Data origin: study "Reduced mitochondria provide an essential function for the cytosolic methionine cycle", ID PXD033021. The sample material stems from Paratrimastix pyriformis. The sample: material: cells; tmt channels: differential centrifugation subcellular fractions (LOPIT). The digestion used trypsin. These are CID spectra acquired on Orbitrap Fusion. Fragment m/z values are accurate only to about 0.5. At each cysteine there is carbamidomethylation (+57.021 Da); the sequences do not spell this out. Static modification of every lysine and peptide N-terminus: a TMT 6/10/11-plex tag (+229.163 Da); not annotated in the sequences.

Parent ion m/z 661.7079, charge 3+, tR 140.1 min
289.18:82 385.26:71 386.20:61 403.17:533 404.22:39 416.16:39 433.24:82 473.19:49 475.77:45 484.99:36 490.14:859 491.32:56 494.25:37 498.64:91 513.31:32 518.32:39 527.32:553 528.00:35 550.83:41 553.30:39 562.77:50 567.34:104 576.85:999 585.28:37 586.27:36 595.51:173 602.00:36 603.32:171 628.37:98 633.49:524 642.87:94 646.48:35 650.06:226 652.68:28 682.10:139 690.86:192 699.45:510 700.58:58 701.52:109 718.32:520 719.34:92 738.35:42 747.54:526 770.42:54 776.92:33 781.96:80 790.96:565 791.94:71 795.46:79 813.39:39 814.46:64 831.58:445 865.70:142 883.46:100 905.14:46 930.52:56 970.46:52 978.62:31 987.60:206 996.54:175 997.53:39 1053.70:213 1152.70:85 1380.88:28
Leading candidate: GLLDAPSIGVLDLSNNR [0.99]
Calculated mass: 1982.0999 Da | Intensity explained: 85% | Bond coverage: 13 of 16 | Protein match: Outer arm dynein light chain 1 (PAPYR_8653, A0ABQ8UEB2) | Organism: Paratrimastix pyriformis | Precursor neutral mass: 1982.102 Da
Labelled peaks:
- 289.18: y2 +NR
- 403.17: y3 +N
- 490.14: y4 +S
- 603.32: y5 +L
- 718.32: y6 +D
- 831.58: y7 +L
- 416.16: y7^2
- 930.52: y8 +V
- 987.60: y9 +G
- 494.25: y9^2
- 550.83: y10^2 +I
- 642.87: y12^2 +PS
- 513.31: b3 +GLL
- 628.37: b4 +D
- 699.45: b5 +A
- 883.46: b7 +PS
- 996.54: b8 +I
- 498.64: b8^2
- 1053.70: b9 +G
- 527.32: b9^2
- 1152.70: b10 +V
- 576.85: b10^2
- 633.49: b11^2 +L
- 1380.88: b12 +D
- 690.86: b12^2
- 747.54: b13^2 +L
- 790.96: b14^2 +S
- 905.14: b16^2 +NN
- 385.26: y3-H2O
- 473.19: y4-NH3
- 813.39: y7-H2O
- 814.46: y7-NH3
- 970.46: y9-NH3
- 978.62: b8-H2O
- 518.32: b9-H2O^2
- 682.10: b12-H2O^2
- 781.96: b14-H2O^2
- 404.22: y3 iso1
- 491.32: y4 iso1
- 700.58: b5 iso1
- 719.34: y6 iso1
- 997.53: b8 iso1